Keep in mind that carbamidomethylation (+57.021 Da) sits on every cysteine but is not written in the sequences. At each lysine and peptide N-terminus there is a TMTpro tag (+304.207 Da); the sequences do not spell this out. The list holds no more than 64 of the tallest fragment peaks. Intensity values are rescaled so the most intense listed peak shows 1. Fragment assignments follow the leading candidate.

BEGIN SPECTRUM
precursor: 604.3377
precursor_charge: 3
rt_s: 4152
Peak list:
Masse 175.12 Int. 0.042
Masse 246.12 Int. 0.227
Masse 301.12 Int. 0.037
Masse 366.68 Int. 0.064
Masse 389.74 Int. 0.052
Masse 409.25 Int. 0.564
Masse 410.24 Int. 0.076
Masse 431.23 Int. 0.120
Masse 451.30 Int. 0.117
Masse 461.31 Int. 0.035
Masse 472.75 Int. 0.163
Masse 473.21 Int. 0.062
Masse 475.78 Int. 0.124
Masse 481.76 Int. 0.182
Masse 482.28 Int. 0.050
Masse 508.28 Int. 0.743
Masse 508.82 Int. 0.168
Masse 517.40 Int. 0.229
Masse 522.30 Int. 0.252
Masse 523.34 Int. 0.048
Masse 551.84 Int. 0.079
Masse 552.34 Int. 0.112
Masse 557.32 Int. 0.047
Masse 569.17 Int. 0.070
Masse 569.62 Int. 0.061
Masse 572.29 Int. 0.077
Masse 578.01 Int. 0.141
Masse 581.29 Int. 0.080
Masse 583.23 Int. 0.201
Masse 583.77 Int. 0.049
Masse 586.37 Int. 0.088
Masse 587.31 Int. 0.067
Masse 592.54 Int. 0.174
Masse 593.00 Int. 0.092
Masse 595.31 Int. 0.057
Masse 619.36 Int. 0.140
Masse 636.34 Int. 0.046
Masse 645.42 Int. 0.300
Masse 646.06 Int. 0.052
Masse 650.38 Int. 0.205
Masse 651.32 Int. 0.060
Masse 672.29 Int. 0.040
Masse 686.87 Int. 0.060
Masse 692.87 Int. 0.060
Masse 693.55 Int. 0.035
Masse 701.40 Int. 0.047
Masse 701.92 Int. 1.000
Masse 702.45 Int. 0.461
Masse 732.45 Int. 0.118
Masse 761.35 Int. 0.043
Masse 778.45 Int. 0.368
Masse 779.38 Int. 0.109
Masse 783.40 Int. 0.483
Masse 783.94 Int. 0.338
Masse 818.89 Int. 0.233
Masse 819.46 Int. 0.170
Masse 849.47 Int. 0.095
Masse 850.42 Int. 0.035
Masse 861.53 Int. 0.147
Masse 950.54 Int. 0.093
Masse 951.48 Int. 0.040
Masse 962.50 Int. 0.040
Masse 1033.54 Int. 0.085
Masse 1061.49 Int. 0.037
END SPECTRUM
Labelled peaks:
175.12  y1
246.12  y2
389.74  y6++
409.25  y3
410.24  y3 isotope
431.23  b6++
461.31  b2
472.75  b7-H2O++
475.78  y8++
481.76  b7++
508.28  b8-H2O++
517.40  b8++
522.30  y4
523.34  y4 isotope
572.29  b9-H2O++
581.29  b9++
619.36  b4
636.34  b10-H2O++
645.42  b10++
650.38  y5
651.32  y5 isotope
692.87  b11-H2O++
701.92  b11++
732.45  b5
761.35  y6-NH3
778.45  y6
779.38  y6 isotope
783.40  b12++
818.89  b13++
849.47  y7
850.42  y7 isotope
861.53  b6
950.54  y8
951.48  y8 isotope
962.50  b7
1033.54  b8
1061.49  y9-H2O
Candidate: GVTGLETAQQLYAR (prob. 99%)
Error: +0.2 ppm
Protein: Siderophore synthetase component, ligase (KY5_5929, A0A291QHF0)
Order not fixed by the main ion series: G1-V2, T3-G4

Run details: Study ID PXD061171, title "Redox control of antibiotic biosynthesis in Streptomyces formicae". The sample is from Streptomyces formicae. The sample: material: whole-cell biomass; medium: SFM agar; time: 5 days growth. Digestion: trypsin. Note that the data were acquired on Orbitrap Eclipse with CID fragmentation. The fragment scans are low resolution (about ±0.5 m/z).